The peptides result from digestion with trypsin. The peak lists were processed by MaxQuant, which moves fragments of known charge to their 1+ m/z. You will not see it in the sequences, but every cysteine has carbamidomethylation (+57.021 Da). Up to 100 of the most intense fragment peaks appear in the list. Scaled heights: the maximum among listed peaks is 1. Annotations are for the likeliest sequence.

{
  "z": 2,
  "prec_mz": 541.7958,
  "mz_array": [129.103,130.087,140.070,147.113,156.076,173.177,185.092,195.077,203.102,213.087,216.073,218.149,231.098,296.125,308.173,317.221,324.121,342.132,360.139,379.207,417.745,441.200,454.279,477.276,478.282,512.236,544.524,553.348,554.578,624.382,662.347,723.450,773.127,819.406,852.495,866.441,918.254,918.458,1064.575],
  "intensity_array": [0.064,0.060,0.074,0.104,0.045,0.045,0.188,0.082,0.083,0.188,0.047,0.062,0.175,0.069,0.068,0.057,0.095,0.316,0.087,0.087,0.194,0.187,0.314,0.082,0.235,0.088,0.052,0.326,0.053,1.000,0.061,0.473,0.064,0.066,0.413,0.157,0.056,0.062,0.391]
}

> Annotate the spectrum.
147.11 → y1
317.22 → y3
454.28 → y4
553.35 → y5
624.38 → y6
723.45 → y7
852.50 → y8
477.28 → y9²⁺
231.10 → b2
360.14 → b3
129.10 → y1-H2O
130.09 → y1-NH3
417.75 → y8-H2O²⁺
213.09 → b2-H2O
342.13 → b3-H2O
441.20 → b4-H2O
512.24 → b5-H2O
819.41 → b8-H2O
918.46 → b9-H2O
203.10 → a2
308.17 → int(AVH)
379.21 → int(AVHA)

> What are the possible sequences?
ETEVAVHAVK
Probability: 0.99